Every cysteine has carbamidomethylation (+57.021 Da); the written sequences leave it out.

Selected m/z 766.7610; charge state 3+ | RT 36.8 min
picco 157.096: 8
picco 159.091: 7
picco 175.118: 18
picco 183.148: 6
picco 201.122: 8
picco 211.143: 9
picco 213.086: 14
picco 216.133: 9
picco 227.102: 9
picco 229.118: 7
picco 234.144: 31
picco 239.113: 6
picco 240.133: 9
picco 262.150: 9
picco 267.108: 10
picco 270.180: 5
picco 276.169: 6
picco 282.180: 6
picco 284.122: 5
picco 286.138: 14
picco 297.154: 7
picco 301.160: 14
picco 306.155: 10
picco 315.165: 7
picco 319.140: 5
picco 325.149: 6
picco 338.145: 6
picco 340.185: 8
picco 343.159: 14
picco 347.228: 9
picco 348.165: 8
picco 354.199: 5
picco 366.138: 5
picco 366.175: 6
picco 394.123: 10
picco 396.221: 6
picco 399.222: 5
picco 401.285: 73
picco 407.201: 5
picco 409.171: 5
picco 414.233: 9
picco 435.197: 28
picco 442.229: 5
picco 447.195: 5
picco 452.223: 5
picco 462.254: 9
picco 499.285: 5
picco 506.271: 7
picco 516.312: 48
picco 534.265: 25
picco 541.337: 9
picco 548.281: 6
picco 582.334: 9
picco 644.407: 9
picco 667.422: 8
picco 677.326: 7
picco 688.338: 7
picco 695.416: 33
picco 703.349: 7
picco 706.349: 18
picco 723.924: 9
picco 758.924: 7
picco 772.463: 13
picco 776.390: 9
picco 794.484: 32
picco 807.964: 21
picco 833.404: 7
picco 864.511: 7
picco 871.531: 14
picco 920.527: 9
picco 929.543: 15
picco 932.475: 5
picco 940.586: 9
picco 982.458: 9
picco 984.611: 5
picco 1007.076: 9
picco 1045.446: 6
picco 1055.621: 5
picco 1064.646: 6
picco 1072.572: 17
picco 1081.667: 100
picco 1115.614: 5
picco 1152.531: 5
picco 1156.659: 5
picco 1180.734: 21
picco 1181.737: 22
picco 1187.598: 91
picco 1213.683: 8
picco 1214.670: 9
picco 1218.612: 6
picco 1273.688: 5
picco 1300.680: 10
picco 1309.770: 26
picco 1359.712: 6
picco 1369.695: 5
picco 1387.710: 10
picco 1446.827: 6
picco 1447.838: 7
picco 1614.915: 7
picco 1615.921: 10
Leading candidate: GDLGVELPAHEVPLVQKDLIR
Reliability: secure, 99%
Chemical formula: C103H172N28O31; Share of listed intensity explained: 49%; Backbone bonds with an ion: 16 of 20; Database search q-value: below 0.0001; Source protein: Pyruvate kinase (Fjoh_1141, A5FKV1); Taxon: Flavobacterium johnsoniae; Measured neutral mass: 2297.261 Da
Matched peaks:
- y1, 175.118
- y3, 401.285
- y4, 516.312
- y5, 644.407
- y6, 772.463
- y7, 871.531
- y8, 984.611
- y9, 1081.667
- y9++, 541.337
- y10, 1180.734
- y11, 1309.770
- y12, 1446.827
- y12++, 723.924
- y14, 1614.915
- y14++, 807.964
- y15++, 864.511
- y18++, 1007.076
- b3, 286.138
- b4, 343.159
- b5, 442.229
- y4-NH3, 499.285
- y9-NH3, 1064.646
- b4-H2O, 325.149
- a4, 315.165
- a5, 414.233
- LGV internal, 270.180
- LPA internal, 282.180
- PAH internal, 306.155
- AHE internal, 338.145
- ELP internal, 340.185
- HEV-H2O internal, 348.165
- HEV internal, 366.175
- LGVE internal, 399.222
- PAHE internal, 435.197
- PAHEV internal, 534.265
- y10 isotope, 1181.737
- y12 isotope, 1447.838
- y14 isotope, 1615.921

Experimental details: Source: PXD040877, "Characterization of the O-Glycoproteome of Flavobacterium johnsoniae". Biological source: Flavobacterium johnsoniae UW101. Sample details: strain: UW101; material: soluble fraction; extract: SDS-PAGE gel bands, trypsin digest. Digestion enzyme: trypsin. Tandem mass spectra were obtained on Orbitrap Fusion Lumos.